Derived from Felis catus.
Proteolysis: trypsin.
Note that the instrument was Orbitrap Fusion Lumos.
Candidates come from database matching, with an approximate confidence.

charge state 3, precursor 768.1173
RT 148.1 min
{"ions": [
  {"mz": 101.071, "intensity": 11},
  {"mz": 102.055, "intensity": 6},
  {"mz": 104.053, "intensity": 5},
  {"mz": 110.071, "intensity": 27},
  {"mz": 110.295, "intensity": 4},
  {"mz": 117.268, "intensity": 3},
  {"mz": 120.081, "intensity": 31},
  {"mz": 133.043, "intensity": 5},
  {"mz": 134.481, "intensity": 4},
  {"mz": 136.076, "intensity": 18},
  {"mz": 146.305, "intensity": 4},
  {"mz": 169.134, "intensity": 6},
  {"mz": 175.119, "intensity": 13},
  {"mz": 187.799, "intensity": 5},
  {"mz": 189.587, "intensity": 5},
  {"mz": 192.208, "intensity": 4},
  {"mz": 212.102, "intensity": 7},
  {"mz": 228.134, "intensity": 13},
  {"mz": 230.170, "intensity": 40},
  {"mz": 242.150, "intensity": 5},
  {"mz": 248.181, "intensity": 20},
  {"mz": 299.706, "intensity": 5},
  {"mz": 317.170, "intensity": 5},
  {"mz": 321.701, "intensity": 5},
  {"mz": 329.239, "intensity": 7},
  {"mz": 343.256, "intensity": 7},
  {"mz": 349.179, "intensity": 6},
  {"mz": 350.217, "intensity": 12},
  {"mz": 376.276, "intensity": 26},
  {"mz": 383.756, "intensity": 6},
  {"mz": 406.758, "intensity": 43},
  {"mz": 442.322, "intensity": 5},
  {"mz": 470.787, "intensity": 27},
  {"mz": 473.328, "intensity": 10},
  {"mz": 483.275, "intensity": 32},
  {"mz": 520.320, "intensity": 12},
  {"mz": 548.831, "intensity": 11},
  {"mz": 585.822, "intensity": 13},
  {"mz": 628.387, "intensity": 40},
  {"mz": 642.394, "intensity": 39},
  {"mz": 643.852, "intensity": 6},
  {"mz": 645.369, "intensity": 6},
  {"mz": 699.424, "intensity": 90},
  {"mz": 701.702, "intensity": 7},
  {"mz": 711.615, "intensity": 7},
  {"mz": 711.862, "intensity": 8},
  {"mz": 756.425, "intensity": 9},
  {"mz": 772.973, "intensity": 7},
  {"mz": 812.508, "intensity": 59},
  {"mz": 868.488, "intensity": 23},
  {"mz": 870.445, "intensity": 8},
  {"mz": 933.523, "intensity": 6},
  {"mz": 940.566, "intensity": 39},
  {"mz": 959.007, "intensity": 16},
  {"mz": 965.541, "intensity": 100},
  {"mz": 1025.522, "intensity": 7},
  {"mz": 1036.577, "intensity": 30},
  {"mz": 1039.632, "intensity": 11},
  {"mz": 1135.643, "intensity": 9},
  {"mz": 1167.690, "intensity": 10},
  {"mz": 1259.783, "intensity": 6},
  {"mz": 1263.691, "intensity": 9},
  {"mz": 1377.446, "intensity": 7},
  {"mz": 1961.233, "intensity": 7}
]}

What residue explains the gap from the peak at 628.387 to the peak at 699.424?
The gap equals 71.037 and corresponds to alanine (A), which has a residue mass of 71.037.

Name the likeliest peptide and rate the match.
(+229.16)-VLADALQVGAVAPPEPGLSLR - 99%

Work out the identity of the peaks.
y9 965.54
b5 699.42
b6 812.51
b4 628.39
cleaved tag 230.17
y6 642.39
b7 940.57
y9 2+ 483.28
y10 1036.58
y8 868.49
internal-QV 228.13
y1 175.12
Q immonium 101.07
b8 1039.63
b10 1167.69
y11 1135.64
b1 329.24
E immonium 102.06
b2 442.32
y6 2+ 321.70
internal-LQ 242.15

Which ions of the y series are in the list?
y1, y6, y8, y9, y10 and y11.